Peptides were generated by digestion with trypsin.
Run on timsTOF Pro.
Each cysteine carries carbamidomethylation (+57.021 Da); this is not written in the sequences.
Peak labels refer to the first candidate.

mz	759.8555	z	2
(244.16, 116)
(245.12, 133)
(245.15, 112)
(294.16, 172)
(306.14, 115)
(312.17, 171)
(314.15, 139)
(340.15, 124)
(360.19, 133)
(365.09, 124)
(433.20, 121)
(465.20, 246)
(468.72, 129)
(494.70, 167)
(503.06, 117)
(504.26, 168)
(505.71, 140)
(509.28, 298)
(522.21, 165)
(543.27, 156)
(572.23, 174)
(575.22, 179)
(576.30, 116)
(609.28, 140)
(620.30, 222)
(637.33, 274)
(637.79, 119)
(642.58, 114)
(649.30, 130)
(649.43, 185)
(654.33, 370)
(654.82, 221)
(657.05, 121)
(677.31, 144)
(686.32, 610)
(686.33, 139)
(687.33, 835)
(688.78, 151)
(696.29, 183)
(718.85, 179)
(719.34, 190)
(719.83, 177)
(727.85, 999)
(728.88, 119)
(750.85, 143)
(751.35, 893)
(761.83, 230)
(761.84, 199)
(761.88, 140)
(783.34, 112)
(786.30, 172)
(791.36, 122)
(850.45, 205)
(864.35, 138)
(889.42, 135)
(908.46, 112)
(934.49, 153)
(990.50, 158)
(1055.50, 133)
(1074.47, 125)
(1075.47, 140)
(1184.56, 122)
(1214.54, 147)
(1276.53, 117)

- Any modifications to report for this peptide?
  Yes. Modification list: oxidation on M6.

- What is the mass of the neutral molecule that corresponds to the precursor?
  Evaluating 2 × (m/z − 1.00728) gives 1517.696 Da.

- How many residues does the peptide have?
  The peptide has 13 residues.

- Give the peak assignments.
  244.16: y2; 245.12: b2; 360.19: y6-NH3(2+); 465.20: b4; 509.28: y4; 609.28: y10(2+); 620.30: y5-NH3; 637.33: y5; 637.79: y11(2+); 686.33: y12(2+); 727.85: prec-CH4SO(2+); 750.85: prec-H2O(2+); 751.35: prec-NH3(2+); 850.45: y7; 864.35: b8-H2O; 990.50: y9-CH4SO

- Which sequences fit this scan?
  FPGYGM(ox)NVQQHPK
Conf.: almost certain

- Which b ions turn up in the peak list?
  b2 and b4.

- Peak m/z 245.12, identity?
  The peak at m/z 245.12 comes from b2, that is, the first 2 residues (FP), charge 1+.